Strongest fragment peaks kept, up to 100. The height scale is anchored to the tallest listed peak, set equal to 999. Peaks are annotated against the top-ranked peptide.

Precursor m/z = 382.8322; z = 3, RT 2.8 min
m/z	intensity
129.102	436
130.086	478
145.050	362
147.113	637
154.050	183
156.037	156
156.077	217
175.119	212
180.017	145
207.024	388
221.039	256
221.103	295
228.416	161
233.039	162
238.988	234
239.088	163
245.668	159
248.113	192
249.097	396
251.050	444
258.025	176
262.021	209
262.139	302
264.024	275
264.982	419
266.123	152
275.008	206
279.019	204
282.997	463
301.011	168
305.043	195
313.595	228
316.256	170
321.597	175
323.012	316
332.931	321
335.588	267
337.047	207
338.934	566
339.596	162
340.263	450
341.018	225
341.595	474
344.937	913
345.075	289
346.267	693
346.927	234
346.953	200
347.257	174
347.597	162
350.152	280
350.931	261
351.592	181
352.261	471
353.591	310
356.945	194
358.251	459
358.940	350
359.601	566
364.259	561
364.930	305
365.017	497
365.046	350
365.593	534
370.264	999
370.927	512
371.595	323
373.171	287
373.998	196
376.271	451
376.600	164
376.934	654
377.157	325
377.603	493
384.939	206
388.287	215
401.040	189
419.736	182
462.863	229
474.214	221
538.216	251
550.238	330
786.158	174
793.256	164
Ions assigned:
ion	m/z
y1-H2O	129.102
y1-NH3	130.086
y1	147.113
b2-H2O	248.113
b2-NH3	249.097
y2	262.139
b2	266.123
y3-H2O	373.171
y6^2	377.157
y4-CH4SO	474.214
y4	538.216
Assignment: QHQNTM[Oxidation]EDK
Assignment confidence: 0.90
Also possible: none found
Calculated monoisotopic mass: 1145.4771 Da | Precursor error: -2.1 ppm | Share of listed intensity explained: 14% | Protein's organism: Homo sapiens | Precursor neutral mass: 1145.475 Da | Residues whose order the peaks leave open: Q1-H2, N4-T5, M6-E7

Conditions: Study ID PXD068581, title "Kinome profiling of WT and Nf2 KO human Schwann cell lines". Organism(s): Homo sapiens. The sample: strain: hTERT ipn02.3 2lambda Schwann cell line; material: cultured Schwann cells; genotype: NF2 knockout; clone: NF2 knockout clone 3; medium: DMEM with 10% fetal bovine serum; extract: multiplexed kinase inhibitor bead (MIB) enrichment. The proteins had been digested by trypsin. Instrument: Q Exactive HF; fragmentation: HCD.